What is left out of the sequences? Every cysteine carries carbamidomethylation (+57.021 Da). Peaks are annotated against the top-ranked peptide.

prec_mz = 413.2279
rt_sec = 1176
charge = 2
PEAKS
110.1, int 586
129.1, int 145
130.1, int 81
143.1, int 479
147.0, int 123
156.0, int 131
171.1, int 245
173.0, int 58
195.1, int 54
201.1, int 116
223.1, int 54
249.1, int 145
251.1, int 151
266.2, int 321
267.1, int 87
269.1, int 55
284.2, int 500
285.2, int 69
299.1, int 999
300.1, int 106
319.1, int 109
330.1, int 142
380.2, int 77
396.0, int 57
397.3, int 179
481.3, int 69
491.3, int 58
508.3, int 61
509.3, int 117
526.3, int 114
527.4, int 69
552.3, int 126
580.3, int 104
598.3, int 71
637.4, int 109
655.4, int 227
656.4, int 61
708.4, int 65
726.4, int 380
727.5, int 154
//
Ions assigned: y1 147.0 | y2 284.2 | y3 397.3 | y4 526.3 | y5 655.4 | y6 726.4 | b2 171.1 | y1-H2O 129.1 | y2-H2O 266.2 | y3-NH3 380.2 | y4-H2O 508.3 | y4-NH3 509.3 | y5-H2O 637.4 | y6-H2O 708.4 | a2 143.1 | Imm-H 110.1 | y5 iso1 656.4 | y6 iso1 727.5
Proposed peptides: {"VAEELHK": "very high, 99%"}
Modifications: none | Elemental formula: C36H60N10O12 | Calculated mass: 824.4392 Da | Precursor mass error: +2.5 ppm | Backbone bonds with an ion: 6 of 6 | Species: Trypanosoma brucei | Precursor neutral mass: 824.441 Da

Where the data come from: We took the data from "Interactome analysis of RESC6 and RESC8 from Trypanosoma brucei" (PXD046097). The analysed material came from Trypanosoma brucei. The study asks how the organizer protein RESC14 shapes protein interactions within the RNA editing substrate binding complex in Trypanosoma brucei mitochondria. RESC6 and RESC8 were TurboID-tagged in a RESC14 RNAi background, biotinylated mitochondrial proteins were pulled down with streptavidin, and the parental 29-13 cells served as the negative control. The sample: strain: procyclic form 29-13; material: mitochondrial extract; extract: streptavidin pulldown of biotinylated proteins; genotype: RESC6-TurboID, RESC14 RNAi. Peptides were generated by digestion with trypsin. Note that the data were acquired on Orbitrap Fusion Lumos with HCD fragmentation. Fragment masses are of low resolution, good to about 0.5 m/z.